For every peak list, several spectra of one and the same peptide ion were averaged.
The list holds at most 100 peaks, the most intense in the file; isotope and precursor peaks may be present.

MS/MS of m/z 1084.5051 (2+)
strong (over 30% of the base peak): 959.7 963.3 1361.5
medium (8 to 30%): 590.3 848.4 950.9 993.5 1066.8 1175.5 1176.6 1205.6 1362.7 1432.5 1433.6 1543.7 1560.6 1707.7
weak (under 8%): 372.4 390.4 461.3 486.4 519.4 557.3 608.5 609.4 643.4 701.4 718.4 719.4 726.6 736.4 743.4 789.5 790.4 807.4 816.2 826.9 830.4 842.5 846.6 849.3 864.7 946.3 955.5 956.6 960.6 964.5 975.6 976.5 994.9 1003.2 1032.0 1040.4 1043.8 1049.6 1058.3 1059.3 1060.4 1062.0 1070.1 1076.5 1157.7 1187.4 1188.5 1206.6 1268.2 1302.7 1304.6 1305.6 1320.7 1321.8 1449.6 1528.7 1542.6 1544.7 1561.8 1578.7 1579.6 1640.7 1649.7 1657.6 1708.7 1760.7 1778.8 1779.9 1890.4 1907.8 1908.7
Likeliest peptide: YSPLFQAGEVIDEEAEENK
Chance of being right: 99%
Mods: none
Chemical formula: C95H142N22O36
Bonds covered: 15 of 18
Protein match: Periodic tryptophan protein 2 homolog (SPBC713.04c, Q9C1X1)
Species: Schizosaccharomyces pombe
Ion assignments: 461.3 = b4, 519.4 = y4, 590.3 = y5 or b5-H2O, 701.4 = y6-H2O, 718.4 = b6-H2O, 736.4 = b6, 789.5 = b7-H2O, 807.4 = b7, 830.4 = y7-H2O, 848.4 = y7, 849.3 = y7 13C, 946.3 = y8-NH3, 950.9 = y17-H2O++ or y17-NH3++, 959.7 = y17++, 963.3 = y8, 993.5 = b9, 1076.5 = y9, 1175.5 = y10, 1176.6 = y10 13C, 1188.5 = b11-NH3, 1205.6 = b11, 1206.6 = b11 13C, 1302.7 = b12-H2O, 1304.6 = y11, 1305.6 = y11 13C, 1320.7 = b12, 1321.8 = b12 13C, 1361.5 = y12, 1362.7 = y12 13C, 1432.5 = y13, 1433.6 = y13 13C, 1449.6 = b13, 1542.6 = y14-H2O, 1543.7 = y14-NH3, 1544.7 = y14-NH3 13C, 1560.6 = y14, 1578.7 = b14, 1579.6 = b14 13C, 1649.7 = b15, 1707.7 = y15, 1708.7 = y15 13C, 1760.7 = b16-H2O, 1778.8 = b16, 1779.9 = b16 13C, 1907.8 = b17, 1908.7 = b17 13C

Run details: Organism: Schizosaccharomyces pombe. The fragments were produced by CID. Fragment masses are of low resolution, good to about 0.5 m/z.